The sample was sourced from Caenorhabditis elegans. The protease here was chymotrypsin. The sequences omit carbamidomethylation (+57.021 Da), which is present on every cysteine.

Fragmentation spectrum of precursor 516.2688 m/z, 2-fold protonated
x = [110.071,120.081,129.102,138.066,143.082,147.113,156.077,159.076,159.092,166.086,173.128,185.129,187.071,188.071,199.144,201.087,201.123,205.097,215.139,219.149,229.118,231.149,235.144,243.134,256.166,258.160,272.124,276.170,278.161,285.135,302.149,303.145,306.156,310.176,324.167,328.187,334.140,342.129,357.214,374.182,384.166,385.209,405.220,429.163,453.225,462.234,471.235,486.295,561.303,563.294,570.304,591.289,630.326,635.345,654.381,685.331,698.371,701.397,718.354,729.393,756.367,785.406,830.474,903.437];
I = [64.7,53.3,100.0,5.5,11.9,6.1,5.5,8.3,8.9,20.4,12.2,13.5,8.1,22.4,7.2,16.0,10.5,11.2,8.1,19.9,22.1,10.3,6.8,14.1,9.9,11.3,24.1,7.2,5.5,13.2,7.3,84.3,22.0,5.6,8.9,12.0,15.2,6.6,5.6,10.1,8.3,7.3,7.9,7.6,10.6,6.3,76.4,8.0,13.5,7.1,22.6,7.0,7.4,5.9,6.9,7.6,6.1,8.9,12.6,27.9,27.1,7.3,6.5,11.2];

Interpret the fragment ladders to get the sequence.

The precursor's neutral mass is 1030.523 Da, given m/z 516.2688 and charge 2+.

y series, reading in from the C-terminus, initial value water plus a proton (19.018):
y1 166.086: +147.068 = F
y2 303.145: +137.059 = H
y3 374.182: +71.037 = A
y4 471.235: +97.053 = P
y5 570.304: +99.069 = V
y6 685.331: +115.027 = D
y7 756.367: +71.036 = A
y8 903.437: +147.070 = F
What remains between the final y ion and the whole peptide (MH+)? 128.09 = K

The b ladder begins at 1.007 (a proton) and is read from the N-terminus:
b2 276.170: +275.163 = a gap that fits F + K (order open)
b(n) 462.234: +186.064 = a gap that fits W, or A + D, or E + G (order open)
b(n) 561.303: +99.069 = V
b(n) 729.393: +168.090 = a gap that fits A + P (order open)
Step from the final b ion to the whole peptide (MH+ - H2O): 284.13 = a gap that fits F + H (order open)

Record: peptide KFADVPAHF, matched; mass 1030.524 Da, calculated.

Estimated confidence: 0.99
Assignments: 166.086 = y1, 303.145 = y2, 374.182 = y3, 471.235 = y4, 570.304 = y5, 685.331 = y6, 756.367 = y7, 903.437 = y8, 276.170 = b2, 462.234 = b4, 561.303 = b5, 729.393 = b7, 285.135 = y2-H2O, 453.225 = y4-H2O, 258.160 = b2-H2O, 701.397 = a7, 159.076 = int(AD-CO), 187.071 = int(AD), 306.156 = int(PAH), 334.140 = int(FAD), 110.071 = imm H, 120.081 = imm F